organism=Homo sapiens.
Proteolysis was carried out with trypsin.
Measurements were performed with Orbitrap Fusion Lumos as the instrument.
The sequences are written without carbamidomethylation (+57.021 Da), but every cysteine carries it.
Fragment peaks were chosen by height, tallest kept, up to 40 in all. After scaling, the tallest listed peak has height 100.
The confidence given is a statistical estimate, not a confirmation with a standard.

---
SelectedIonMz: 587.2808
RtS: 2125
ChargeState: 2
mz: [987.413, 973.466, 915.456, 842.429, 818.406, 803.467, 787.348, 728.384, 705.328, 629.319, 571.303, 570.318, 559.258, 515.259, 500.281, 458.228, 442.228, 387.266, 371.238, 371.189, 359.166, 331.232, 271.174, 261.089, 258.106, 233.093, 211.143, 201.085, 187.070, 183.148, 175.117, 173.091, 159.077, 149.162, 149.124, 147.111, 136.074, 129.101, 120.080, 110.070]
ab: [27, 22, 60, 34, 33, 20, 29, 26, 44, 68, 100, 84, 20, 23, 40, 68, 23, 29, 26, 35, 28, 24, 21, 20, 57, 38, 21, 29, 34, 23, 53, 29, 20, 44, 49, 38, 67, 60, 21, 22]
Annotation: 173.091: a2, 175.117: y1, 201.085: b2, 371.238: y3, 500.281: y4, 629.319: y5, 728.384: y6, 842.429: y7, 973.466: y8
Peptide candidates:
  EAMNVEEPVR, confident
Mods: none; Calculated mass: 1172.5496 Da; Precursor mass error: -2.2 ppm; Explained intensity: 22%; Bond coverage: 7 of 9; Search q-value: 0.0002; Protein match: Tyrosine-protein phosphatase non-receptor type 13 (PTPN13, Q12923); Position in protein: 393-402; Residues whose order the peaks leave open: E1-A2, P8-V9